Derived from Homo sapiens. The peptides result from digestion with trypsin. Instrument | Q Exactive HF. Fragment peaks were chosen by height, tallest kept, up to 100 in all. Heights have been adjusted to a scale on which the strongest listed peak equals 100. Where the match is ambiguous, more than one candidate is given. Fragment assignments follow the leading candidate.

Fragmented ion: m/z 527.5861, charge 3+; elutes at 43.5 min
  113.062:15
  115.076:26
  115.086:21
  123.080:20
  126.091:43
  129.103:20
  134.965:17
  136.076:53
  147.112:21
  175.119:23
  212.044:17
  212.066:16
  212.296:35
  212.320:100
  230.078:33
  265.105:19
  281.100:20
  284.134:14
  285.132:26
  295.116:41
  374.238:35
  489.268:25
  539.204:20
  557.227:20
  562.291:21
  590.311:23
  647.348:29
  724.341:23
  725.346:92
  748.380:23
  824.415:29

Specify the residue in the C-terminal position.
That is lysine (K).

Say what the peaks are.
147.112 -> y1, 374.238 -> y3, 489.268 -> y4, 590.311 -> y5, 647.348 -> y6, 748.380 -> y7, 557.227 -> b5, 129.103 -> y1-H2O, 725.346 -> y13-NH3(2+), 539.204 -> b5-H2O, 126.091 -> immonium K(ac)-NH3, 136.076 -> immonium Y

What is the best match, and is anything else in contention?
NPETDYLTGTDGK[+42.0106]K (prob. 98%)

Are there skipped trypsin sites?
Count: 0.

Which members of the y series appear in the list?
y1, y3, y4, y5, y6 and y7.

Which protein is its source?
Aconitate hydratase, mitochondrial (ACO2, Q99798), residues 508 to 521.